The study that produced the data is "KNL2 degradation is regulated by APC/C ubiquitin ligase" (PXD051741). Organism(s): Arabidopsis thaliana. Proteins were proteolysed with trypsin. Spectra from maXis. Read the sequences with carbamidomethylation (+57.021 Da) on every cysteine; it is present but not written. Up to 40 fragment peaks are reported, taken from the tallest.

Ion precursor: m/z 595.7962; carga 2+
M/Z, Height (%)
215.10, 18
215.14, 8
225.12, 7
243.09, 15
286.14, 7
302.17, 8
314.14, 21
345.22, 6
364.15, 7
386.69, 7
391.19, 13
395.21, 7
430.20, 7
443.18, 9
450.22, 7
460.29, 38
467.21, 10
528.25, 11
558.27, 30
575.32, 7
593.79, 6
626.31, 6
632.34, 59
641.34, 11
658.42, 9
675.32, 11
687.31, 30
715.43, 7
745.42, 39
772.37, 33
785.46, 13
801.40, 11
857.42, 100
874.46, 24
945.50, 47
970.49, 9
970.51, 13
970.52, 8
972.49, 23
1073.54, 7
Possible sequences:
  GYIGLEYYGR: secure
PTMs: none | Molecular formula: C56H79N13O16 | Precursor mass error: +0.9 ppm | Share of listed intensity explained: 27% | Cleavages seen: 6 of 9 | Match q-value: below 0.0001 | Neutral mass: 1189.578 Da
Peaks accounted for: {"857.42": "y(7)", "687.31": "y(5)", "558.27": "y(4)", "391.19": "b(4)", "970.49": "y(8)", "395.21": "y(3)"}